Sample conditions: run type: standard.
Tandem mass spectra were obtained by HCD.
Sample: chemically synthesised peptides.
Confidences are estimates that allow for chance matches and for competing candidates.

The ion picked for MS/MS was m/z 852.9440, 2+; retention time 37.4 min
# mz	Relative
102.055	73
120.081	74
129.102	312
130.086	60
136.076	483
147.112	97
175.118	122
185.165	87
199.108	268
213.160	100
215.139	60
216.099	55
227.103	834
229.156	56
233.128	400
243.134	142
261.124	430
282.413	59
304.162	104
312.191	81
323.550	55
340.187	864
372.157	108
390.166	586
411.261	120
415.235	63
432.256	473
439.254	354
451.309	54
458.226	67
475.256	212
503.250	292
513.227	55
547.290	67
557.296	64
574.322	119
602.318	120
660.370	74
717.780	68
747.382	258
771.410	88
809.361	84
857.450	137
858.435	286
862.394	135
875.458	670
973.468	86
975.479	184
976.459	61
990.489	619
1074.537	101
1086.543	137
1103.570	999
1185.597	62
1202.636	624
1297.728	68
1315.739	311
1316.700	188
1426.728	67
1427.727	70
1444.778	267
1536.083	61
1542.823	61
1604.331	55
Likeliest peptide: YPELVLDQSLDREK [0.99]
Modifications: none
Elemental formula: C75H121N19O26
Error: +0.3 ppm
Share of listed intensity explained: 80%
Bond coverage: 11 of 13
Assigned peaks:
- imm(E), 102.06
- y1-H2O, 129.10
- y1-NH3, 130.09
- imm(Y), 136.08
- y1, 147.11
- int LV-CO, 185.17
- int PE-CO, 199.11
- int LV, 213.16
- int EL-CO, 215.14
- int QS, 216.10
- int PE, 227.10
- a2, 233.13
- int EL, 243.13
- b2, 261.12
- int PEL, 340.19
- b3-H2O, 372.16
- b3, 390.17
- y3-NH3, 415.24
- y3, 432.26
- int PELV, 439.25
- a4, 475.26
- b4, 503.25
- y4, 547.29
- a5, 574.32
- b5, 602.32
- y5, 660.37
- y13++, 771.41
- y7-H2O, 857.45
- y7-NH3, 858.44
- y7, 875.46
- y8-NH3, 973.47
- y8, 990.49
- y9-NH3, 1086.54
- y9, 1103.57
- y10, 1202.64
- y12-NH3, 1427.73
- y12, 1444.78